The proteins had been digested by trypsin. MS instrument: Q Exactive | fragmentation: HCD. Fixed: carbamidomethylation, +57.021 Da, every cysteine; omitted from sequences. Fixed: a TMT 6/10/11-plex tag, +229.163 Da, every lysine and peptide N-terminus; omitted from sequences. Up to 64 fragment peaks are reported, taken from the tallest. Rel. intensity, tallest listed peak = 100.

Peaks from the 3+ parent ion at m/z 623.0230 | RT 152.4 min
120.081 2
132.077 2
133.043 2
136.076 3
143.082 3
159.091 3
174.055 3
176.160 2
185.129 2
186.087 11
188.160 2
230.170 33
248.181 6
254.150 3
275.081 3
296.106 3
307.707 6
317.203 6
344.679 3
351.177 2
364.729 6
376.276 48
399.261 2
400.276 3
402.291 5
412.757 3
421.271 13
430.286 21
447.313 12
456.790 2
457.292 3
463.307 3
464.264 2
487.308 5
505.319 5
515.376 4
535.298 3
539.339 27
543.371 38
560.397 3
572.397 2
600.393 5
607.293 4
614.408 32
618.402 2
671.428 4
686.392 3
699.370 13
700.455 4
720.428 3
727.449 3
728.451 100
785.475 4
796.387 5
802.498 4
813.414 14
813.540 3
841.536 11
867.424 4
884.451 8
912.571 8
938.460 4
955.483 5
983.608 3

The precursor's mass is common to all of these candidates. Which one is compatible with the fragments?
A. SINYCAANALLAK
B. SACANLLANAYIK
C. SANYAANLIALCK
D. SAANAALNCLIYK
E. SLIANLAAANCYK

E
b and y ions matched in the spectrum: 7 for A, 2 for B, 3 for C, 3 for D and 14 for E.

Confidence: 0.99
Peak annotations: immonium C(cam) = 133.043, immonium Y = 136.076, internal AA = 143.082, internal IA = 185.129, internal AN = 186.087, tag ion = 230.170, internal NC = 275.081, b1 = 317.203, y1 = 376.276, a2 = 402.291, b2 = 430.286, a3 = 515.376, y2 = 539.339, b3 = 543.371, b4 = 614.408, y3 = 699.370, a5 = 700.455, b5 = 728.451, y4-NH3 = 796.387, y4 = 813.414, a6 = 813.540, b6 = 841.536, y5-NH3 = 867.424, y5 = 884.451, b7 = 912.571, y6-NH3 = 938.460, y6 = 955.483, b8 = 983.608